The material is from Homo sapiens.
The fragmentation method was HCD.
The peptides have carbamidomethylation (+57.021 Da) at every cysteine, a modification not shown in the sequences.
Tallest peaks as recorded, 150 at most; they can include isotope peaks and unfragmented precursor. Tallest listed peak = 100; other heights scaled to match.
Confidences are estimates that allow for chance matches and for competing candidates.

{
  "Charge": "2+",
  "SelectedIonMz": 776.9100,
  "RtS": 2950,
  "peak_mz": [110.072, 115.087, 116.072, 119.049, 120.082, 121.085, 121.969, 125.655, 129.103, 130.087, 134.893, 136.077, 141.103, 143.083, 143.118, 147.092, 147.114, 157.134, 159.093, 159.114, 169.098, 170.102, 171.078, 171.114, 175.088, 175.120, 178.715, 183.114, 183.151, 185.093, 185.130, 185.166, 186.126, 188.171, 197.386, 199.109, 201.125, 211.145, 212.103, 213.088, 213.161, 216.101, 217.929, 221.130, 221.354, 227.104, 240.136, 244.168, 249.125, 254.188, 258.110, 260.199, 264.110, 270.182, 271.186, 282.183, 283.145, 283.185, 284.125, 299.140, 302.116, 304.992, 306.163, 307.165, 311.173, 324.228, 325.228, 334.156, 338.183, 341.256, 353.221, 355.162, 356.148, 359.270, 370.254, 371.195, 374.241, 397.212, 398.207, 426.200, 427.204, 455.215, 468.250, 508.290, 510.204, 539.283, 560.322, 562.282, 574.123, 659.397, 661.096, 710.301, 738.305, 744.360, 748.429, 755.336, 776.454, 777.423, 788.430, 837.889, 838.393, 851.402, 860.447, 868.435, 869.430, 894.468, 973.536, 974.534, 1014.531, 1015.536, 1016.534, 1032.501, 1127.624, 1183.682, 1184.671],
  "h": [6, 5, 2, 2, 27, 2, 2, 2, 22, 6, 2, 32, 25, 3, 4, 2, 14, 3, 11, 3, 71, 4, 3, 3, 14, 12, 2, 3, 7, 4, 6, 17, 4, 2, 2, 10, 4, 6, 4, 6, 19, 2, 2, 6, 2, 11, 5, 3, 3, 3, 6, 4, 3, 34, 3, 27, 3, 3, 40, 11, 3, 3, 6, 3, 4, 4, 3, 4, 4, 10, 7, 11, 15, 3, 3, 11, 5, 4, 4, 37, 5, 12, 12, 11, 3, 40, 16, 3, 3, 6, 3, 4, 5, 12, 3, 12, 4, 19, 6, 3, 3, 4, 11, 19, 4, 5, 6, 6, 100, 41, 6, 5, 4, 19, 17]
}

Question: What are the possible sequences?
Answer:
1. AADPAIPEEVWNIK, very strong

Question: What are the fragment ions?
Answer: 115.087 = a2, 129.103 = y1-H2O, 130.087 = y1-NH3, 143.083 = b2, 147.114 = y1, 159.093 = imm. W, 258.110 = b3, 260.199 = y2, 282.183 = PAI internal, 283.185 = PAI internal isotope, 284.125 = ADP internal, 355.162 = b4, 356.148 = PEE internal, 374.241 = y3, 397.212 = DPAI internal, 398.207 = a5, 426.200 = b5, 427.204 = b5 isotope, 455.215 = PEEV internal, 539.283 = b6, 560.322 = y4, 659.397 = y5, 755.336 = PEEVWN internal, 788.430 = y6, 1014.531 = y8, 1015.536 = y8 isotope, 1016.534 = y8 2nd isotope, 1127.624 = y9